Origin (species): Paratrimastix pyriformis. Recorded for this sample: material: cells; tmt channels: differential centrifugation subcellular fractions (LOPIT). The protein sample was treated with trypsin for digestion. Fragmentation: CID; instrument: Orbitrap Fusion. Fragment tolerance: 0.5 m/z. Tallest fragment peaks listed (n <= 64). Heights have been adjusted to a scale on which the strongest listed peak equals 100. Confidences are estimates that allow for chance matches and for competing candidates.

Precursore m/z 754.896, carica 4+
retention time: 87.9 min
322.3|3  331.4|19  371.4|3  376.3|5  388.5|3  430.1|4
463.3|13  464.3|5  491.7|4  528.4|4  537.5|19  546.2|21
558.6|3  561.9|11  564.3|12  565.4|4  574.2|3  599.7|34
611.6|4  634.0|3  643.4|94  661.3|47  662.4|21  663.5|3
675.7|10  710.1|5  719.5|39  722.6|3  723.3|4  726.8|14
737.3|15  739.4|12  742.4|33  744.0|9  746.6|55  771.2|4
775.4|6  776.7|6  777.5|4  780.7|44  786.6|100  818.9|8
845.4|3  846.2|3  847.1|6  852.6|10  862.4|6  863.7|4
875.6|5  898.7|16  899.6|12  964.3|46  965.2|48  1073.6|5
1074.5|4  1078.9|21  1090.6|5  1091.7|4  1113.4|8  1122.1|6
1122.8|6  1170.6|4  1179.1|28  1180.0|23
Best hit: (+229.16)-EVC(+57.02)AHC(+57.02)EK(+229.16)PLIMPMSNPTSK(+229.16)
ID confidence: 99%
Modifications: a TMT 6/10/11-plex tag on the N-terminus, carbamidomethylation on C3, carbamidomethylation on C6, a TMT 6/10/11-plex tag on K8 and a TMT 6/10/11-plex tag on K20
Monoisotopic mass: 3015.5623 Da
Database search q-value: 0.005
Precursor neutral mass: 3015.555 Da
Fragment assignments: 376.3 y1, 463.3 y2, 464.3 y2 isotope, 546.2 y3-H2O or y8 2+, 561.9 b10 3+, 564.3 y3, 565.4 y3 isotope, 599.7 b11 3+, 643.4 b12 3+ or y4-H2O, 661.3 y4, 662.4 y4 isotope, 675.7 b13 3+, 737.3 b8 2+, 775.4 y5, 862.4 y6, 898.7 b11 2+, 964.3 b12 2+, 1073.6 y8-NH3, 1074.5 y8-NH3 isotope, 1090.6 y8, 1091.7 y8 isotope